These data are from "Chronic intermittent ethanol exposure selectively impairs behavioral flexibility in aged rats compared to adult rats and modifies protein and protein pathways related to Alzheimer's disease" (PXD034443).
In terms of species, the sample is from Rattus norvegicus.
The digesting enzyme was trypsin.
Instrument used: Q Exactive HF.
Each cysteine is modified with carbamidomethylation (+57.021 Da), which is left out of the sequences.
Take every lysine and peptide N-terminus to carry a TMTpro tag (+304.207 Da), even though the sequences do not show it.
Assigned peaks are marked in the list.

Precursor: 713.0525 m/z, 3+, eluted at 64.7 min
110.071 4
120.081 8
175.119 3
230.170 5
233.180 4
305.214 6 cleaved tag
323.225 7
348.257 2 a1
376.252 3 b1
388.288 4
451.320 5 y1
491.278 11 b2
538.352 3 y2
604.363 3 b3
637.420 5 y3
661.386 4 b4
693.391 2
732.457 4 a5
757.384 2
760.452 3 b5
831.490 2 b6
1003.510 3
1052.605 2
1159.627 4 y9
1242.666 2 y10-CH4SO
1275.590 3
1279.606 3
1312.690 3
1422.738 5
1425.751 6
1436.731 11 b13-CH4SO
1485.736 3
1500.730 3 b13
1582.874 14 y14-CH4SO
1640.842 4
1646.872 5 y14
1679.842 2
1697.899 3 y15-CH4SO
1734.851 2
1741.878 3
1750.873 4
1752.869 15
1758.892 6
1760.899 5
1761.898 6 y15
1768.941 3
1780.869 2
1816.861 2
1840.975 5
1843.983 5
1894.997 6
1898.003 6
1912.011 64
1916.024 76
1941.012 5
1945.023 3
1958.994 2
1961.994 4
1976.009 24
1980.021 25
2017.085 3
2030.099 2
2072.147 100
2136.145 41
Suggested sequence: ADIGVAM[+15.9949]GIAGSDVSK plus a sodium ion in place of a proton (+21.982 Da), site not determined
How sure: 0.40
Next best: none